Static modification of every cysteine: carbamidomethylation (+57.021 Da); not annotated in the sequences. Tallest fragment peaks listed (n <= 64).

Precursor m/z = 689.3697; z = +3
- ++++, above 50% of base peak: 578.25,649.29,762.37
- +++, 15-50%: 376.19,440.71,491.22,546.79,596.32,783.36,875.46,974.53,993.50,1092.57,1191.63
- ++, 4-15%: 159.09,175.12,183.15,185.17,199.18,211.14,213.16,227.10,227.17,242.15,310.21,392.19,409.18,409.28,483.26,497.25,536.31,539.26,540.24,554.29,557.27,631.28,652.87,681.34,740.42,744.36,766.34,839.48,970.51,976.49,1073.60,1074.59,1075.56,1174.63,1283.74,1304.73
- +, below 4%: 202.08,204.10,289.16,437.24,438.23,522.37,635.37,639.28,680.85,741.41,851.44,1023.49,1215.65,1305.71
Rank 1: LQNSNPEPLVVILASDSNR, probability 0.99
Chemical formula: C88H148N26O31; Bond coverage: 13 of 18; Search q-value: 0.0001; Protein match: Enhancer of mRNA-decapping protein 3 (EDC3, P39998); Protein positions: 332-350; Neutral mass: 2065.087 Da; Order taken from the database: L1-Q2, N3-N5, P6-E7, P8-L9
Ions assigned: 175.12 y1, 183.15 int(PL-28), 185.17 int(LV-28), 199.18 int(IL-28), 202.08 int(NS), 211.14 int(PL), 213.16 int(LV), 227.10 int(PE), 227.17 int(IL), 242.15 b2, 289.16 y2, 310.21 int(PLV), 376.19 y3, 409.28 int(PLVV), 437.24 int(PEPL), 438.23 y8^2, 491.22 y4, 522.37 int(PLVVI), 536.31 int(PEPLV), 539.26 b5-18, 540.24 b5-17, 557.27 b5, 578.25 y5, 631.28 y6-18, 635.37 int(PEPLVV), 649.29 y6, 744.36 y7-18, 762.37 y7, 766.34 b7-17, 783.36 b7, 875.46 y8, 974.53 y9, 993.50 b9, 1073.60 y10, 1092.57 b10, 1191.63 b11, 1283.74 y12, 1304.73 b12

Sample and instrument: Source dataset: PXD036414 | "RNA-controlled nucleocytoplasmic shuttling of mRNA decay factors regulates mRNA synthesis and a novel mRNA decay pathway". Sampled organism(s): Saccharomyces cerevisiae. Recorded for this sample: treatment: anti-FLAG pull-down (bait Xrn1-FLAG); extract: SDS-PAGE in-gel tryptic digest. Protease for the digest: trypsin. MS/MS on Q Exactive, fragmentation by HCD.